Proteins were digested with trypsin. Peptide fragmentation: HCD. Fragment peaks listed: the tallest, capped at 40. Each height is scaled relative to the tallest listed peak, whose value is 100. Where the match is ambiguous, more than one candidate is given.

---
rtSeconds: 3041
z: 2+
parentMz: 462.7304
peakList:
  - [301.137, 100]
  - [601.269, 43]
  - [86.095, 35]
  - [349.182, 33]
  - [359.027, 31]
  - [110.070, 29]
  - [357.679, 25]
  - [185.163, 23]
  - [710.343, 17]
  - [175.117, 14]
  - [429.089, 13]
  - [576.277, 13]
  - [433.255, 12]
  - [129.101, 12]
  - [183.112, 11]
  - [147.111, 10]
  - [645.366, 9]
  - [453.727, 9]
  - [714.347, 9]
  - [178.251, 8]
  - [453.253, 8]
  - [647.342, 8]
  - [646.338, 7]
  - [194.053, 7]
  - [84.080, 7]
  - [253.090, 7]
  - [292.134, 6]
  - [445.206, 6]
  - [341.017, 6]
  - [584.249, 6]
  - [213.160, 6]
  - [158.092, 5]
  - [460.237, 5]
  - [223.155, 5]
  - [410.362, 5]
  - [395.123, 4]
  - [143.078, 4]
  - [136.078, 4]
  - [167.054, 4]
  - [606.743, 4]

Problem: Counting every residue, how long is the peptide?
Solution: 8 amino acid residues.

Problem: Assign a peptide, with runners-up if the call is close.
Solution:
- (pyro)-QVLHDSSR - 0.90

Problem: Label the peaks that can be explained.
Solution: y1 (175.117) | y3 (349.182) | y5 (601.269) | y5²⁺ (301.137) | y6 (714.347) | y6²⁺ (357.679) | b5 (576.277) | y1-NH3 (158.092) | y5-NH3 (584.249) | y5-H2O²⁺ (292.134) | a2 (183.112) | precursor-H2O²⁺ (453.727) | internal-VL-CO (185.163) | internal-VL (213.160) | internal-HD (253.090) | immonium L/I (86.095) | immonium H (110.070)

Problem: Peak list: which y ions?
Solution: y1, y3, y5 and y6.